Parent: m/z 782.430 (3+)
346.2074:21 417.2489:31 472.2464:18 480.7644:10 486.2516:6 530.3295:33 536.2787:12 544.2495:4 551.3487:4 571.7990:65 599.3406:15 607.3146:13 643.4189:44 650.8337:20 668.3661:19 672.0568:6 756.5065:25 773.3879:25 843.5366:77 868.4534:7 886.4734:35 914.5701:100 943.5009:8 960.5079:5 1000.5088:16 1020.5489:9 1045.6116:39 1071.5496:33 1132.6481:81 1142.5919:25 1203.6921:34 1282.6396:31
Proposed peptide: SPISTIC(pam)LGQAASMASLLLAAGAK (confidence 85%); alternatively none of these (confidence 15%)
Modified residues: propionamide on C7; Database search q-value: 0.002; Residues whose order the peaks leave open: S1-T5, A21-K24
Fragment ions:
346.2074 y4
417.2489 y5
486.2516 b5
530.3295 y6
599.3406 b6
643.4189 y7
756.5065 y8
773.3879 b7
843.5366 y9
868.4534 b8-H2O
886.4734 b8
914.5701 y10
943.5009 b9
1045.6116 y11
1071.5496 b10
1132.6481 y12
1142.5919 b11
1203.6921 y13
1282.6396 b13-H2O

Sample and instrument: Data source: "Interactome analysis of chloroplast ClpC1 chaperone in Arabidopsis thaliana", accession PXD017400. The sample was sourced from Arabidopsis thaliana. Experimental condition: material: rosette leaf, StrepTactin affinity eluate. The enzyme used for digestion was trypsin. Acquisition instrument: Q Exactive.